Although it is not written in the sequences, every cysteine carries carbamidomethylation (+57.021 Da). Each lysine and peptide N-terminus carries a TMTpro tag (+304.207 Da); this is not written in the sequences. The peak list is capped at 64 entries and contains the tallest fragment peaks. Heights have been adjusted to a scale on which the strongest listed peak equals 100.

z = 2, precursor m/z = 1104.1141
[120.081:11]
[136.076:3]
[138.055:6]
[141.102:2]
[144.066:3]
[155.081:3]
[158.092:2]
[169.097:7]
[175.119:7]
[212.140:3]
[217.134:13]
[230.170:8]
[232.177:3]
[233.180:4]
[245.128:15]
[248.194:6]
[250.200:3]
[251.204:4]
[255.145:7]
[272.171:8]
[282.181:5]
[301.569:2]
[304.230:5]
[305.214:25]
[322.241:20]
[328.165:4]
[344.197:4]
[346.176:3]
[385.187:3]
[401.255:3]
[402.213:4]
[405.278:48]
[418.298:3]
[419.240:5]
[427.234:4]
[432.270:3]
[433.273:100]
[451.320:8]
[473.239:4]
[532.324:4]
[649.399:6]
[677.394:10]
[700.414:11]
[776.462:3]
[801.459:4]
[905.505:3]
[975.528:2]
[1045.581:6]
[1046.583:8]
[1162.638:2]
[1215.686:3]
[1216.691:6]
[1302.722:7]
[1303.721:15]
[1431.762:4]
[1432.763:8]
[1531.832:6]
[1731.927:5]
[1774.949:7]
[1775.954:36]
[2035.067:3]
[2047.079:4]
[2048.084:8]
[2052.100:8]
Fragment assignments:
433.273: b1
405.278: a1
305.214: whole tag
245.128: internal PF
217.134: internal PF-CO
120.081: immonium F
700.414: y6
677.394: b3
272.171: y2
255.145: y2-NH3
1774.949: y16
175.119: y1
1302.722: y12
169.097: internal PA
1045.581: y9
649.399: a3
419.240: y3
282.181: internal PAI
473.239: internal PFVE
1431.762: y13
328.165: internal PFT-H2O
532.324: y4
801.459: y7
402.213: y3-NH3
344.197: internal PFV
155.081: internal GP
776.462: b4
346.176: internal PFT
1215.686: y11
905.505: b5
1162.638: b8
158.092: y1-NH3
141.102: internal PA-CO
Rank 1: QPFVESLGPFTPAIFPR
Estimated probability: 99%
Modified residues: only the fixed ones
Elemental formula: C100[13C]7H160N22[15N]2O26
Precursor error: +1.1 ppm
Explained intensity: 63%
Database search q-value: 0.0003
Species: Rattus norvegicus
Order not shown by the fragments: P2-F3, L7-G8, P9-F10, P12-A13

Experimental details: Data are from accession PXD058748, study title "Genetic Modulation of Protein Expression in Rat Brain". The sample material stems from Rattus norvegicus. Sample conditions: material: whole brain. Cleaved with trypsin. The spectra come from Orbitrap Fusion, and fragmentation was by HCD.